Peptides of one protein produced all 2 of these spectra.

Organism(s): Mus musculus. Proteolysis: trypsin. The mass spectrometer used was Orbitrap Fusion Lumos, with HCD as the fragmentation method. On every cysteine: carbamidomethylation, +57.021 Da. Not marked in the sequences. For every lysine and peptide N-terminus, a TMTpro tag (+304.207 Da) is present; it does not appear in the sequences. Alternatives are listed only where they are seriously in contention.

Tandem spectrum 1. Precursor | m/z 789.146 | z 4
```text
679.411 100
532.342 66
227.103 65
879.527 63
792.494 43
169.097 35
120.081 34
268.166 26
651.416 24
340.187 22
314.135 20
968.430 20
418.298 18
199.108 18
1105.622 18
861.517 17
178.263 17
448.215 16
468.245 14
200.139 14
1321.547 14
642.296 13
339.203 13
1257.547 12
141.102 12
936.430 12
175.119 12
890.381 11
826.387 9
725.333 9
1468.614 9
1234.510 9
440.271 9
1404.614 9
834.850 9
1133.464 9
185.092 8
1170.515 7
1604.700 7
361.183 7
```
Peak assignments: 175.119 [y1]; 361.183 [y3]; 448.215 [y4]; 642.296 [y6]; 890.381 [y8]; 1133.464 [y10]; 1234.510 [y11]; 1321.547 [y12]; 1468.614 [y13]; 834.850 [y15(2+)]; 968.430 [y18(2+)]; 418.298 [b1]; 532.342 [b2]; 679.411 [b3]; 792.494 [b4]; 879.527 [b5]; 1105.622 [b7]; 725.333 [y7-CH4SO]; 1170.515 [y11-CH4SO]; 1257.547 [y12-CH4SO]; 1404.614 [y13-CH4SO]; 1604.700 [y15-CH4SO]; 936.430 [y18-CH4SO(2+)]; 861.517 [b5-H2O]; 651.416 [a3]; 141.102 [internal-PA-CO]; 169.097 [internal-PA]; 185.092 [internal-SP]; 199.108 [internal-PE-CO]; 227.103 [internal-PE]; 268.166 [internal-PAV]; 314.135 [internal-SPE]; 339.203 [internal-PAVA]; 340.187 [internal-PEL]; 468.245 [internal-PAVAE]; 120.081 [Imm-F]
Suggested sequence: LNFLSPELPAVAEFSTNETM(ox)GHSADR [almost certain]

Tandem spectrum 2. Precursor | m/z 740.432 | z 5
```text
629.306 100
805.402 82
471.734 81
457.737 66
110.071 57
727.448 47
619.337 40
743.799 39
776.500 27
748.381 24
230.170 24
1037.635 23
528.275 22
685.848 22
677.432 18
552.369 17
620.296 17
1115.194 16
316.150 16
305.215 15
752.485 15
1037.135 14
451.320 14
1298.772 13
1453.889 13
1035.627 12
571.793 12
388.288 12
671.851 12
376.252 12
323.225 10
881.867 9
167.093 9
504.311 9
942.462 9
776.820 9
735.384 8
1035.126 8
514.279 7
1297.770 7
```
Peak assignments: 451.320 [y1]; 552.369 [y2]; 752.485 [y4]; 1453.889 [y8]; 727.448 [y8(2+)]; 1115.194 [y12(2+)]; 743.799 [y12(3+)]; 776.820 [y13(3+)]; 881.867 [y16(3+)]; 376.252 [b1]; 504.311 [b2]; 619.337 [b3]; 748.381 [b4]; 805.402 [b5]; 942.462 [b6]; 471.734 [b6(2+)]; 528.275 [b7(2+)]; 571.793 [b8(2+)]; 629.306 [b9(2+)]; 685.848 [b10(2+)]; 735.384 [b11(2+)]; 620.296 [b9-H2O(2+)]; 316.150 [internal-LSD]; 677.432 [internal-PFK]; 776.500 [internal-VPFK]; 110.071 [Imm-H]; 305.215 [whole tag]
Suggested sequence: AQDEGHLSDIVPFKVPGKDTVTK [almost certain]

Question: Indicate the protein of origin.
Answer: Trifunctional enzyme subunit beta, mitochondrial (Hadhb, Q99JY0).

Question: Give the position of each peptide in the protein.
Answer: LNFLSPELPAVAEFSTNETMGHSADR (205-230), AQDEGHLSDIVPFKVPGKDTVTK (256-278).

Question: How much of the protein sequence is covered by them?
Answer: Sequence coverage: 49/475 residues, 10%.